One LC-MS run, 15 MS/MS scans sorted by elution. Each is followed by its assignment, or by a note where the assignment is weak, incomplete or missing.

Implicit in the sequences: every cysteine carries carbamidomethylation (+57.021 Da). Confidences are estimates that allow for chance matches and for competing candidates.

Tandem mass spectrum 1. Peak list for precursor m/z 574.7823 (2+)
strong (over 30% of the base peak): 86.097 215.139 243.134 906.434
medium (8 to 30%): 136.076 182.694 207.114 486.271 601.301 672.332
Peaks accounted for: imm. L/I (86.097), a2 (215.139), b2 (243.134), y4 (486.271), y5 (601.301), y6 (672.332), y8 (906.434)
Best hit: LESFADHTTK
How sure: 90%
Share of listed intensity explained: 91%; Protein: ENTH domain-containing protein (CHLRE_09g393136v5, A0A2K3DEC1); Location: 133-142

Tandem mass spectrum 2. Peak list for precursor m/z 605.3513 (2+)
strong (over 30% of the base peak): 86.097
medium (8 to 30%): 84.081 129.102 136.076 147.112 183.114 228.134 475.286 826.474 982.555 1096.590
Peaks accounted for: imm. K-NH3 (84.081), imm. L/I (86.097), y1-H2O (129.102), y1 (147.112), b2 (228.134), y4 (475.286), y7 (826.474), y9 (982.555), y10 (1096.590)
Best hit: INGVTHINLTK
How sure: 99%
Share of listed intensity explained: 90%; Protein: Adenylosuccinate synthetase, chloroplastic (PURA, A8IW34); Location: 353-363

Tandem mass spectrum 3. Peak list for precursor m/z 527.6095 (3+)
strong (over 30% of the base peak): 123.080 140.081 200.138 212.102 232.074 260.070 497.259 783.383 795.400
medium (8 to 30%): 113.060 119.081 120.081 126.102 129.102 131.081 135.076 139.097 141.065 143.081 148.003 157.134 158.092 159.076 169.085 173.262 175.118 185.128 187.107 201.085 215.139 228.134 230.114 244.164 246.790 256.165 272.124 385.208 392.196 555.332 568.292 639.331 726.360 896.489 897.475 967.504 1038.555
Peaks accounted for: a2 (131.081), b2-H2O (141.065), y1-NH3 (158.092), b2 (159.076), y1 (175.118), b3-H2O (212.102), b3 (230.114), int LAA (256.165), int AAE (272.124), int AAEL (385.208), y9++ (392.196), y5 (497.259), y6 (568.292), y7 (639.331), y8 (726.360), y9 (783.383), y11 (967.504)
Best hit: ASAAELAALGSAAGHAGR
How sure: 99%
Share of listed intensity explained: 42%; Protein: Uncharacterized protein (CHLRE_03g161550v5, A8IFZ1); Location: 690-707

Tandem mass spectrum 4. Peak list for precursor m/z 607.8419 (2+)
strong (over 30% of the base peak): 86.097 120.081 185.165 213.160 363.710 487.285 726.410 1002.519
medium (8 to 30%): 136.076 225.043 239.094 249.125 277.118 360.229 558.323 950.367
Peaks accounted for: imm. L/I (86.097), imm. F (120.081), a2 (185.165), b2 (213.160), int FE-CO (249.125), int FE (277.118), b3 (360.229), y8++ (363.710), y5 (487.285), y6 (558.323), y8 (726.410), y10 (1002.519)
Best hit: VIFEPAAPVGSK
How sure: 90%
Share of listed intensity explained: 94%; Protein: DUF952 domain-containing protein (CHLRE_06g261350v5, A0A2K3DMR1); Location: 72-83

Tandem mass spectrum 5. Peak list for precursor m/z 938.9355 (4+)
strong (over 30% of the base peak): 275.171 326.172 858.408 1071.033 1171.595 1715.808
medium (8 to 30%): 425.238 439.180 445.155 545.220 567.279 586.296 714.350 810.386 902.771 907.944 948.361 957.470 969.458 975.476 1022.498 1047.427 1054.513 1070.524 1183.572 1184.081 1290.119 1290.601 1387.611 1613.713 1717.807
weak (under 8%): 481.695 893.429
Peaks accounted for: y3 (275.171), int PEV (326.172), int PEVV (425.238), int PDPE (439.180), b4 (445.155), int PSSASD (545.220), y12++ (586.296), y8-H2O (714.350), y18++ (858.408), y27+++ (902.771), y19++ (907.944), b9 (948.361), y20++ (957.470), b28+++ (969.458), y10 (975.476), b10 (1047.427), y32+++ (1054.513), y22++ (1070.524), y22++ 13C (1071.033), y12 (1171.595), y24++ (1183.572), y24++ 13C (1184.081), b13 (1387.611), b15 (1613.713), y18 (1715.808)
Best hit: ADEEM[Oxidation]GDALVKPDPEPEVVPSSASDPVKDEAAADAGK
How sure: 90%
Share of listed intensity explained: 89%; Protein: Uncharacterized protein (CHLRE_01g038850v5, A0A2K3E781); Location: 97-133

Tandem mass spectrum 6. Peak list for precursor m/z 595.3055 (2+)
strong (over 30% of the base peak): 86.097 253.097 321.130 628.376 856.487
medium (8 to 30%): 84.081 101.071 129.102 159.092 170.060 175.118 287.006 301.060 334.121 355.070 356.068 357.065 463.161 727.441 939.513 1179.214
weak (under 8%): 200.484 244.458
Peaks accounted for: imm. L/I (86.097), imm. W (159.092), y1 (175.118), b2 (334.121), b3 (463.161), y6 (628.376), y7 (727.441), y8 (856.487)
Best hit: WM[Oxidation]EVPLGSVR
How sure: 90%
Share of listed intensity explained: 54%; Protein: Thioredoxin domain-containing protein (CHLRE_02g142351v5, A0A2K3E434); Location: 821-830

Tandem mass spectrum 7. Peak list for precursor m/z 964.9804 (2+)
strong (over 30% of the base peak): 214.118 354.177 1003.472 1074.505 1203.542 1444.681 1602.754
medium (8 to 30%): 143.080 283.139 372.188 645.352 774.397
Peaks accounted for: b2 (143.080), b3 (214.118), y6 (645.352), y7 (774.397), y10 (1003.472), y11 (1074.505), y12 (1203.542), y14 (1444.681), y16 (1602.754)
Best hit: AAAISALQEAGGDENAALEK
How sure: 90%
Share of listed intensity explained: 83%; Protein: E2 ubiquitin-conjugating enzyme (CHLRE_01g046850v5, A0A2K3E7S5); Location: 171-190

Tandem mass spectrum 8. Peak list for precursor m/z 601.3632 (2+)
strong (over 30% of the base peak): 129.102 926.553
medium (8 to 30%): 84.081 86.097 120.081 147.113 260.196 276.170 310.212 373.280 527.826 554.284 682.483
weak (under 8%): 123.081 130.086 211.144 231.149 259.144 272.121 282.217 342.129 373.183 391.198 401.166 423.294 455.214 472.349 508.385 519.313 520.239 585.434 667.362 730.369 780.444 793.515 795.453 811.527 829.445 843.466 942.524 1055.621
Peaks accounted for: imm. K-NH3 (84.081), imm. L/I (86.097), imm. F (120.081), y1-H2O (129.102), y1-NH3 (130.086), y1 (147.113), int PL (211.144), b2-NH3 (259.144), y2 (260.196), b2 (276.170), int PLV (310.212), int DEP (342.129), b3-H2O (373.183), y3 (373.280), b3 (391.198), int PLVL (423.294), int DEPL (455.214), y4 (472.349), b4 (520.239), y9++ (527.826), y5 (585.434), y6 (682.483), b6 (730.369), y7-H2O (793.515), y7 (811.527), b7 (829.445), y8 (926.553), b8 (942.524), b9 (1055.621)
Best hit: FKDEPLVLLK
How sure: 99%
Share of listed intensity explained: 90%; Protein: Uncharacterized protein (CHLRE_04g213250v5, A0A2K3DTW7); Location: 269-278

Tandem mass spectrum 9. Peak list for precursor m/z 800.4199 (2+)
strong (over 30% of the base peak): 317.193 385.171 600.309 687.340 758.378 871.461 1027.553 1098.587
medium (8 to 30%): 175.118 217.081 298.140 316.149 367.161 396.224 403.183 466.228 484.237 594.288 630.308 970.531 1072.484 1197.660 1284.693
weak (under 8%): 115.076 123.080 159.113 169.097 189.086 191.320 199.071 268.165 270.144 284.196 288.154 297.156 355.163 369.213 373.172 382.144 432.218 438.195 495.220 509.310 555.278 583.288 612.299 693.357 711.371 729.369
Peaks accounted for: int PA (169.097), y1 (175.118), a2 (189.086), b2-H2O (199.071), b2 (217.081), int VLA (284.196), a3 (288.154), b3-H2O (298.140), b3 (316.149), y3 (317.193), int PADA (355.163), int LASP (369.213), b4-H2O (385.171), b4 (403.183), y4 (432.218), b5-H2O (484.237), b6-H2O (555.278), y6-NH3 (583.288), y6 (600.309), b7-H2O (612.299), b7 (630.308), y7 (687.340), b8-H2O (711.371), b8 (729.369), y8 (758.378), y9 (871.461), y10 (970.531), y11 (1027.553), y12 (1098.587), y13 (1197.660), y14 (1284.693)
Best hit: DTVSVAGVLASPADAAR
How sure: 99%
Share of listed intensity explained: 87%; Protein: Pherophorin domain-containing protein (CHLRE_06g258950v5, A0A2K3DMJ1); Location: 597-613

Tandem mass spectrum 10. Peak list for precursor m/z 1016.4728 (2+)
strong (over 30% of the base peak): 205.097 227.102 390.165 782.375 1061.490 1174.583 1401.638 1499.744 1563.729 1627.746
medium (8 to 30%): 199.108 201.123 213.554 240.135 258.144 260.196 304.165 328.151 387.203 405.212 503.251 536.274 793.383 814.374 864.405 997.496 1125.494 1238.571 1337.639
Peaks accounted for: b2 (205.097), int GVT-H2O (240.135), int GVT (258.144), y2 (260.196), b3 (304.165), int TPE (328.151), b4-H2O (387.203), int PEY (390.165), b4 (405.212), int PEYI (503.251), y4 (536.274), y13-CH4SO++ (782.375), y6 (793.383), y13++ (814.374), y7 (864.405), y9-CH4SO (1061.490), y9 (1125.494), y10-CH4SO (1174.583), y10 (1238.571), y11-CH4SO (1337.639), y11 (1401.638), y13-CH4SO (1563.729), y13 (1627.746)
Best hit: FGVTPEYIM[Oxidation]NAEQM[Oxidation]EIK
How sure: 99%
Share of listed intensity explained: 83%

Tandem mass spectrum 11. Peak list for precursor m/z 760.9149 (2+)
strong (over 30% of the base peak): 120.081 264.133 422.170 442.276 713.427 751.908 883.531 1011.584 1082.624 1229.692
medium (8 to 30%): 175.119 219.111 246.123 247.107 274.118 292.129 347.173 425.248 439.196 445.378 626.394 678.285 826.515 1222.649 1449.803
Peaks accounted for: imm. F (120.081), y1 (175.119), int FA (219.111), a2 (264.133), b2-H2O (274.118), b2 (292.129), b3-NH3 (422.170), y4-NH3 (425.248), b3 (439.196), y4 (442.276), y6 (626.394), b6-NH3 (678.285), y7 (713.427), precursor-H2O++ (751.908), y8 (826.515), y9 (883.531), y10 (1011.584), y11 (1082.624), y12 (1229.692)
Best hit: QYFAQGISALPGLR
How sure: 99%
Share of listed intensity explained: 89%; Protein: SnoaL-like domain-containing protein (CHLRE_11g478100v5, A8J728); Location: 64-77

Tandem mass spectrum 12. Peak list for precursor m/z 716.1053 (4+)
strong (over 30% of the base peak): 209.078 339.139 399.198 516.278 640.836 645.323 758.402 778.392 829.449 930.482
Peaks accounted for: y6 (516.278), b11++ (640.836), y7 (645.323), y8 (758.402), b13++ (778.392), y9 (829.449), y10 (930.482)
Best hit: KKYPDVSYADLFQM[Oxidation]ASATAIEASGGPK
How sure: 90%
Share of listed intensity explained: 62%; Protein: L-ascorbate peroxidase (apx1, O49822); Location: 110-136

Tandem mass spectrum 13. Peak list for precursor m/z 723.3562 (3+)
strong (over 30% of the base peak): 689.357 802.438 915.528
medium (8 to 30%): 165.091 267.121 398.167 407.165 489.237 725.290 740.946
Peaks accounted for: int PEGN (398.167), y4 (489.237), y6 (689.357), b6-H2O (725.290), y7 (802.438), y8 (915.528)
Best hit: QWSPEDPEGNIILTVAENR
How sure: 60%
Other possibilities: none of these (40%)

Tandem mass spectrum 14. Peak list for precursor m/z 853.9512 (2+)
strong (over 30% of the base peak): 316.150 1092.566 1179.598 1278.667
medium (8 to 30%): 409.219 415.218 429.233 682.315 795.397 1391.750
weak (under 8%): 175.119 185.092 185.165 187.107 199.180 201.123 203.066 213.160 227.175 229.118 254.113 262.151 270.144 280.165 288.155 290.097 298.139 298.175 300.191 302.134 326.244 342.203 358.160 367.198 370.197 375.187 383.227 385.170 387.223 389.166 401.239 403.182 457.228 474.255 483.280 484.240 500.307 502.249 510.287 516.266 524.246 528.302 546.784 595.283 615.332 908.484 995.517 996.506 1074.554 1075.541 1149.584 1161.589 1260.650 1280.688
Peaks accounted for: y1 (175.119), int SP (185.092), int IV-CO (185.165), int VS (187.107), int II-CO (199.180), int SI (201.123), b2 (203.066), int IV (213.160), int II (227.175), int DI (229.118), y2 (262.151), int PSI-H2O (280.165), a3 (288.155), b3-H2O (298.139), int PSI (298.175), int IVS (300.191), b3 (316.150), int IIV (326.244), int DII (342.203), a4 (401.239), y3 (409.219), b4 (429.233), a5 (500.307), b5-H2O (510.287), y4 (524.246), b5 (528.302), y10++ (546.784), y5 (595.283), b6 (615.332), y6 (682.315), y7 (795.397), y8 (908.484), y9 (995.517), y10-H2O (1074.554), y10-NH3 (1075.541), y10 (1092.566), y11-H2O (1161.589), y11 (1179.598), y12-H2O (1260.650), y12 (1278.667), y13 (1391.750)
Best hit: SDIIVSPSILSADFSR
How sure: 99%
Share of listed intensity explained: 89%; Protein: Ribulose-phosphate 3-epimerase (CHLRE_12g511900v5, A8IKW6); Location: 40-55

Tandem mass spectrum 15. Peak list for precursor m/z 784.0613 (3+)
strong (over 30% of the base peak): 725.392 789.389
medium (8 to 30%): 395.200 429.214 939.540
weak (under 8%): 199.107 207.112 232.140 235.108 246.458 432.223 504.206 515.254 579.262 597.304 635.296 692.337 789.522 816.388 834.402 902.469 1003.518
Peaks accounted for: int PT (199.107), a2 (207.112), y2 (232.140), b2 (235.108), y7++ (395.200), int PLM[Oxidation]A (429.214), y4 (432.223), b5-H2O (504.206), y5-CH4SO (515.254), y5 (579.262), b6 (635.296), y6 (692.337), y7-CH4SO (725.392), y7 (789.389), b8-H2O (816.388), b8 (834.402), y8 (902.469), y9 (1003.518)
Best hit: SFTEGLQAPAPTFTIPLM[Oxidation]AEGR
How sure: 90%
Share of listed intensity explained: 91%; Protein: phosphoribosylformylglycinamidine synthase (CHLRE_08g364800v5, A8J3Y6); Location: 240-261

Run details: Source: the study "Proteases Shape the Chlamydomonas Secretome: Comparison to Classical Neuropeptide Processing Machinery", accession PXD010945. Sample species: Chlamydomonas reinhardtii. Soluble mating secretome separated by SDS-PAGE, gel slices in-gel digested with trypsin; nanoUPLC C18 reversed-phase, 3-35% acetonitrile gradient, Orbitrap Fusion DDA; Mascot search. Sample details: material: soluble secretome of mating gametes; extract: SDS-PAGE gel slice, tryptic digest. Cleaved with trypsin. The instrument in this experiment was Orbitrap Fusion.